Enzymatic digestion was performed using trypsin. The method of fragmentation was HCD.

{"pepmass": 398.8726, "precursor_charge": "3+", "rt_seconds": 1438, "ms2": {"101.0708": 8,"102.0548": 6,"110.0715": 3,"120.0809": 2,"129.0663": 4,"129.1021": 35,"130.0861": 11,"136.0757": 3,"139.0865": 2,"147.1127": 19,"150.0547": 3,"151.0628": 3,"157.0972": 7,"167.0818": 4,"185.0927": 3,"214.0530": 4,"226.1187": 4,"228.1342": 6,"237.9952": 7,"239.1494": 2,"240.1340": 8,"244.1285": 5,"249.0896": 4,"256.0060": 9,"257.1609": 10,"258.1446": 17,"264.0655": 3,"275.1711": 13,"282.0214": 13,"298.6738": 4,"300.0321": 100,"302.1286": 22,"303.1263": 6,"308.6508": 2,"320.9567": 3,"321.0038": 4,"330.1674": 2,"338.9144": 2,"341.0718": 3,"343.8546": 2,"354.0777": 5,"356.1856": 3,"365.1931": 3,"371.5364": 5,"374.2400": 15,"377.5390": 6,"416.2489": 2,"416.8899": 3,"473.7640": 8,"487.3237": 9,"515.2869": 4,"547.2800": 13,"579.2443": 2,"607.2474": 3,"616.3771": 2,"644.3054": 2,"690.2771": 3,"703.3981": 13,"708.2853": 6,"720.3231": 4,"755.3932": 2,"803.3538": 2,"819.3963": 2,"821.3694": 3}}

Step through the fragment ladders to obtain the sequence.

The neutral mass is 1193.596 Da for the 3+ precursor at m/z 398.8726.

y series (read from the C-terminus; start 19.018, water plus a proton):
y1 147.1127: +128.0949 = K
y2 275.1711: +128.0584 = Q
y3 374.2400: +99.0689 = V
y4 487.3237: +113.0837 = L/I
y6 703.3981: +216.0744 = a gap that fits D + T, or E + S (order open)
The whole peptide (MH+) lies 491.21 above the last y ion, matching a gap that this step does not resolve

Starting from a proton (1.007), the b series reads from the N-terminus:
b2 249.0896: +248.0823 = a gap that fits M(+15.99) + T (order open)
b? 579.2443: +330.1547 = a gap that this step does not resolve
b? 708.2853: +129.0410 = E
b? 821.3694: +113.0841 = L/I
Subtract the last b ion from the whole peptide (MH+, less water): 355.22 = a gap that this step does not resolve

Given the precursor mass, the b ion at 249.0896 and the y ion at 703.3981 break bonds that are 243.12 apart: a gap that fits D + K, or R + S (order open)
Given the precursor mass, the b ion at 579.2443 and the y ion at 703.3981 break bonds that are 87.03 apart: S

These singly charged ions give only part of the sequence: {248.0823}{243.12}SELVQK. L is written for L/I.

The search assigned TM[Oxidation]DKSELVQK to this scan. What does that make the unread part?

Gap 248.0823 -> TM[Oxidation] (248.083)
Gap 243.12 -> DK (243.122)
Calculated mass 1193.596 Da; observed 1193.596 Da.

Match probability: 0.99
Marked peaks: immonium Q 101.0708, immonium E 102.0548, y(1)-H2O 129.1021, y(1)-NH3 130.0861, y(1) 147.1127, b(2)-CH4SO 185.0927, b(2) 249.0896, y(2)-H2O 257.1609, y(2)-NH3 258.1446, y(2) 275.1711, int(SEL) 330.1674, y(9) 3+ 365.1931, y(3) 374.2400, prec-CH4SO 3+ 377.5390, y(7) 2+ 416.2489, y(8) 2+ 473.7640, y(4) 487.3237, y(9) 2+ 547.2800, b(5) 579.2443, b(6)-H2O 690.2771, y(6) 703.3981, b(6) 708.2853, b(7)-H2O 803.3538, b(7) 821.3694